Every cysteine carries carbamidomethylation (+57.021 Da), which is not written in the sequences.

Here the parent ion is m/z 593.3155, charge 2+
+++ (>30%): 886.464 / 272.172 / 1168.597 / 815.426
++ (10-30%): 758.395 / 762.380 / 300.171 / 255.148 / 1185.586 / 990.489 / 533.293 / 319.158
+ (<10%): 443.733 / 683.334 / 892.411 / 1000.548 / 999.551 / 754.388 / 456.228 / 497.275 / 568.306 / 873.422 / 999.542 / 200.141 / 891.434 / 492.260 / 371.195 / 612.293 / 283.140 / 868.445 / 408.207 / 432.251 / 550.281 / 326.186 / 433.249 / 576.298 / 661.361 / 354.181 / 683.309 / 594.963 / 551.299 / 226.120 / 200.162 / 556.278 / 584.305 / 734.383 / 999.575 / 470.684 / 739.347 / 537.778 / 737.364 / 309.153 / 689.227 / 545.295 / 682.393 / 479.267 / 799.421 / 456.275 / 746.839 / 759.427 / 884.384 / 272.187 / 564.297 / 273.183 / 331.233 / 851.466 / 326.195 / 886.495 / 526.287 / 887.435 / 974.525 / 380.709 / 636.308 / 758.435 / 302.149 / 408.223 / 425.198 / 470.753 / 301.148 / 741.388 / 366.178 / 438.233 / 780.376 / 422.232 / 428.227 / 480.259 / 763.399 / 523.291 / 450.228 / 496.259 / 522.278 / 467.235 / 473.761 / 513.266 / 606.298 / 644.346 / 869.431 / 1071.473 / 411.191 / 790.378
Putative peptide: WLAGPQTIN(deam)GK (95%)
Monoisotopic mass: 1184.6190 Da
Share of listed intensity explained: 50%
From protein: Proline iminopeptidase (CCNA_00357, A0A0H3C4C7)
Taxon: Caulobacter vibrioides
Neutral mass: 1184.616 Da
Residues the ladder does not order: N9-K11
Fragment ions:
y9: 886.464
a2: 272.172
y8: 815.426
y7: 758.395
b2: 300.171
y5: 533.293
y3: 319.158
y9 2+: 443.733
y10 iso1: 1000.548
y10: 999.551
b7: 754.388
y7-NH3 2+: 371.195
internal-GPQ: 283.140
y9-H2O: 868.445
y4: 432.251
y6: 661.361
internal-PQ: 226.120
prec-H2O 2+: 584.305
b7-NH3: 737.364
b6-NH3: 636.308
y8 2+: 408.223
y3-H2O: 301.148
y7-NH3: 741.388
b4: 428.227
y9-NH3: 869.431

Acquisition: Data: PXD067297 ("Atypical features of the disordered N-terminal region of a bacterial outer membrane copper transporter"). Sample organism: Caulobacter vibrioides NA1000. Sample details: strain: NA1000; medium: PYE. Digestion protease: trypsin. Acquisition was done on timsTOF Pro.